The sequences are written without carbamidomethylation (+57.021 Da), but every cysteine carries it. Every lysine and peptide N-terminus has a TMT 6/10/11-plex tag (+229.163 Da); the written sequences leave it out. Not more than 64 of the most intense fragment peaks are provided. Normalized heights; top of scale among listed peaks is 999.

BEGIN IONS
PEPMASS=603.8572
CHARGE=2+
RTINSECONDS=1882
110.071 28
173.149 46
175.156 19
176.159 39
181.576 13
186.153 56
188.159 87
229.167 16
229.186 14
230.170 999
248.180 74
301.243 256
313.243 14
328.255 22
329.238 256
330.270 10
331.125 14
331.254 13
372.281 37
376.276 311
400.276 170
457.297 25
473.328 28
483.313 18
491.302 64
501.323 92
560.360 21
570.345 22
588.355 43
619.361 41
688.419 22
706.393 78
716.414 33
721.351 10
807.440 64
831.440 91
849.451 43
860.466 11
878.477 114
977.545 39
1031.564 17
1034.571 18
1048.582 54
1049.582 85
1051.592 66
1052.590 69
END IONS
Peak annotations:
- 376.28: y1
- 491.30: y2
- 619.36: y3
- 706.39: y4
- 807.44: y5
- 878.48: y6
- 329.24: b1
- 400.28: b2
- 501.32: b3
- 588.36: b4
- 716.41: b5
- 831.44: b6
- 860.47: y6-H2O
- 483.31: b3-H2O
- 570.35: b4-H2O
- 301.24: a1
- 372.28: a2
- 473.33: a3
- 560.36: a4
- 688.42: a5
- 331.13: internal SQD
- 230.17: tag ion
Match: VATSQDK 99%
Modified residues: only the fixed ones
Theoretical neutral mass: 1205.7021 Da
Precursor mass error: -1.9 ppm
Bond coverage: 6 of 6
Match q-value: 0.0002
Protein: Sodium/potassium-transporting ATPase subunit alpha (Atp1a3, A0A0G2JGX4)
Residues: 11-17
Organism: Mus musculus
Precursor neutral mass: 1205.700 Da

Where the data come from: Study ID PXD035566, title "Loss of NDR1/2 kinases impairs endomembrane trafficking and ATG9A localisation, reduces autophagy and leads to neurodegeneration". Species sampled: Mus musculus. Sample details: strain: C57BL/6J background; material: hippocampus; time: postnatal day 20; extract: total proteome (phospho-enrichment flow-through), high-pH reversed-phase fraction; tmt mix: 5 control and 5 Ndr1/2 double knockout hippocampi; fraction: high-pH fraction 4. Peptides were produced with trypsin as the protease. Acquisition: HCD on Orbitrap Eclipse.